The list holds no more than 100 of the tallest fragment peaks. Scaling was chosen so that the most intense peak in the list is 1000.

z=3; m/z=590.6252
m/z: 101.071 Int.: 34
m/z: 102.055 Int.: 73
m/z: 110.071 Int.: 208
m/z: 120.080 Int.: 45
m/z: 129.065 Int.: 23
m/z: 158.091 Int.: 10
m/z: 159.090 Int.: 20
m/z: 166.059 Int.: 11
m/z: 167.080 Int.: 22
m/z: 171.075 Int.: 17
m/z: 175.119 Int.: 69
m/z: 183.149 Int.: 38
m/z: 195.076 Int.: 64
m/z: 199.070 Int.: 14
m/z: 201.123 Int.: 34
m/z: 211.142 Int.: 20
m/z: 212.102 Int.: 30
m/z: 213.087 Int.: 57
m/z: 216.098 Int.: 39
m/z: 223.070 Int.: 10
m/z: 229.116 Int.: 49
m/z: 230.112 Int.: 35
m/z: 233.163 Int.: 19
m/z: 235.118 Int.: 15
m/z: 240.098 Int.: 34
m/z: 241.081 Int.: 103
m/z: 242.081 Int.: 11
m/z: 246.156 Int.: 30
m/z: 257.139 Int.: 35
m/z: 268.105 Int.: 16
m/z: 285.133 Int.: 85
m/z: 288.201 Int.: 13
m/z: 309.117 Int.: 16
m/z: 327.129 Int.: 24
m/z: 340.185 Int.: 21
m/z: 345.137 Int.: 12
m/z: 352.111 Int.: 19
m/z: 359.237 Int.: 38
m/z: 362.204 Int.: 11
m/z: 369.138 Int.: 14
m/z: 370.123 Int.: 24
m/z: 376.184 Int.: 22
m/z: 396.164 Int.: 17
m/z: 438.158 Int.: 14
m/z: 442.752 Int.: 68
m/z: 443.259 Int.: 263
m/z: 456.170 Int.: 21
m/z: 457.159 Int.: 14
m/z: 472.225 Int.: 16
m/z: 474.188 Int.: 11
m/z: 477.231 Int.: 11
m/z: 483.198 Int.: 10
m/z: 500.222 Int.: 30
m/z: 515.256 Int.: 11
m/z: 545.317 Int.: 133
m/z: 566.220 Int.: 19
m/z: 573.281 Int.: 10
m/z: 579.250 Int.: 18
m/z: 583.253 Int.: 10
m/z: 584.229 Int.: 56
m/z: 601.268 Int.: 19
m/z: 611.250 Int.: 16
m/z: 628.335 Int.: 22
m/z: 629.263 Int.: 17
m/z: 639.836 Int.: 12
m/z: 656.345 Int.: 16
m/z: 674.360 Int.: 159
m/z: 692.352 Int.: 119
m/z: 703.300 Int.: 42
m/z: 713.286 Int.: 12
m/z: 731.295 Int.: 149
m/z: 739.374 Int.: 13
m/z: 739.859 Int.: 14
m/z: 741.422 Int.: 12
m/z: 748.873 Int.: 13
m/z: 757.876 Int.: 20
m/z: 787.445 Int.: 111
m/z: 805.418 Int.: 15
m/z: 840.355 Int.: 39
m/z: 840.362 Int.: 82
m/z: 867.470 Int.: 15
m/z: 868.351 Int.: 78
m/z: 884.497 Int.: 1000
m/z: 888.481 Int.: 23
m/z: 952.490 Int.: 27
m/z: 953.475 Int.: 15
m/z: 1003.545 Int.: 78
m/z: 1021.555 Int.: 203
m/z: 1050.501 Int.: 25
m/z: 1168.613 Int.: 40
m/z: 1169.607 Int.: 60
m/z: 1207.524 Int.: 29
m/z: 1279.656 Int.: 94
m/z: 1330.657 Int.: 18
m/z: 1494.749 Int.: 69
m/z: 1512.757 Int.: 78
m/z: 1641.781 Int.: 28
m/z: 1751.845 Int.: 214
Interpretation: QEESQFHPLEWLAR
Confidence: 99%
Lower-ranked matches: nothing close
Modified residues: none
Molecular formula: C80H116N22O24
Error: +0.3 ppm
Intensity explained: 67%
Bond coverage: 10 of 13
Precursor neutral mass: 1768.854 Da
Order taken from the database: Q1-E2, E3-Q5
Peak assignments:
175.119  y1
246.156  y2
359.237  y3
545.317  y4
674.360  y5
787.445  y6
884.497  y7
442.752  y7²⁺
1021.555  y8
1168.613  y9
1512.757  y12
158.091  y1-NH3
656.345  y5-H2O
867.470  y7-NH3
1003.545  y8-H2O
1279.656  y10-NH3
639.836  y10-H2O²⁺
1494.749  y12-H2O
240.098  b2-H2O
241.081  b2-NH3
369.138  b3-H2O
370.123  b3-NH3
456.170  b4-H2O
457.159  b4-NH3
584.229  b5-H2O
731.295  b6-H2O
868.351  b7-H2O
1207.524  b10-H2O
101.071  a1
230.112  a2
183.149  internal PL-CO
211.142  internal PL
216.098  internal SQ
235.118  internal HP
257.139  internal FH-CO
285.133  internal FH
327.129  internal ESQ-H2O
340.185  internal PLE
345.137  internal ESQ
500.222  internal SQFH
102.055  E immonium
110.071  H immonium
120.080  F immonium
159.090  W immonium

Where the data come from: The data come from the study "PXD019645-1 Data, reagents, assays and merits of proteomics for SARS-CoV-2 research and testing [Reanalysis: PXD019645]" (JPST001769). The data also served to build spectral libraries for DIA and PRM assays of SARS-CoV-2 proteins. Proteins were proteolysed with trypsin. Analysis was carried out on Orbitrap Fusion Lumos.